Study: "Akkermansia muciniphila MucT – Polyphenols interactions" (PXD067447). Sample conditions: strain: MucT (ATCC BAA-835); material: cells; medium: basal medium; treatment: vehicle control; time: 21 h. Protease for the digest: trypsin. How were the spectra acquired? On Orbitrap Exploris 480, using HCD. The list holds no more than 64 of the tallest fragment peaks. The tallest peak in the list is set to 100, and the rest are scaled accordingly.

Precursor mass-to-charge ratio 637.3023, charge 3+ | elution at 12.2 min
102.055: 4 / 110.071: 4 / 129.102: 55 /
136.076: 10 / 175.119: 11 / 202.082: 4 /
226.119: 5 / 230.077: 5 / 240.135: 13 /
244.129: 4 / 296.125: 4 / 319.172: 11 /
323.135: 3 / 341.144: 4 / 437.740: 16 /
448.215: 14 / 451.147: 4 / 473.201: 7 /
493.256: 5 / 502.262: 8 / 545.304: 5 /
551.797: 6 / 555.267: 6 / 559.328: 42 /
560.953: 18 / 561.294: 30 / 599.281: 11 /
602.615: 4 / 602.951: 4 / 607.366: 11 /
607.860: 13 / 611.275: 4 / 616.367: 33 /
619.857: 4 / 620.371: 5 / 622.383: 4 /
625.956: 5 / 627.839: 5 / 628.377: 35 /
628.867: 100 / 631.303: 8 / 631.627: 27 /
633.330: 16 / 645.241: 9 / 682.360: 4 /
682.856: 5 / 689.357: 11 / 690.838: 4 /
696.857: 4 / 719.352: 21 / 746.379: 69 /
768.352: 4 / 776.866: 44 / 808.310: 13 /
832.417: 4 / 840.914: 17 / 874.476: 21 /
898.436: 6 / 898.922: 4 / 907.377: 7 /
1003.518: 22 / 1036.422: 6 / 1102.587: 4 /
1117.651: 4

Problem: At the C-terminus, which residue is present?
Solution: Arginine (R)

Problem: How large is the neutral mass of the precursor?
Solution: The calculation (m/z − 1.00728) × 3 returns 1908.885 Da.

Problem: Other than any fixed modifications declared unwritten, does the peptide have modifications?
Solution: No, nothing to report.

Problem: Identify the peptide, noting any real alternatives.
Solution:
1. NDKDGDYVEKGQLEGSR, confident

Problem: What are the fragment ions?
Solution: 175.119: y1 | 319.172: y3 | 448.215: y4 | 561.294: y5 | 689.357: y6 | 746.379: y7 | 874.476: y8 | 437.740: y8++ | 1003.518: y9 | 502.262: y9++ | 1102.587: y10 | 551.797: y10++ | 633.330: y11++ | 690.838: y12++ | 719.352: y13++ | 776.866: y14++ | 840.914: y15++ | 230.077: b2 | 473.201: b4 | 645.241: b6 | 808.310: b7 | 907.377: b8 | 1036.422: b9 | 611.275: b11++ | 493.256: y9-H2O++ | 768.352: y14-NH3++ | 341.144: b3-NH3 | 202.082: a2 | 631.303: parent-H2O+++ | 631.627: parent-NH3+++ | 244.129: int DK | 451.147: int DGDY | 102.055: immonium E | 136.076: immonium Y

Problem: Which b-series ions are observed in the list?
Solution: b2, b4, b6, b7, b8, b9 and b11.

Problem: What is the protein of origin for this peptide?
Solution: Hyalurononglucosaminidase (Amuc_0052, B2ULA9), residues 646 to 662.

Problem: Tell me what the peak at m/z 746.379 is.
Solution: m/z 746.379 is assigned as y7, that is, the last 7 residues (GQLEGSR), charge 1+.

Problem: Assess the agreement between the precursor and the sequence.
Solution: Referenced to the computed m/z of 637.3011, the error is +1.9 ppm.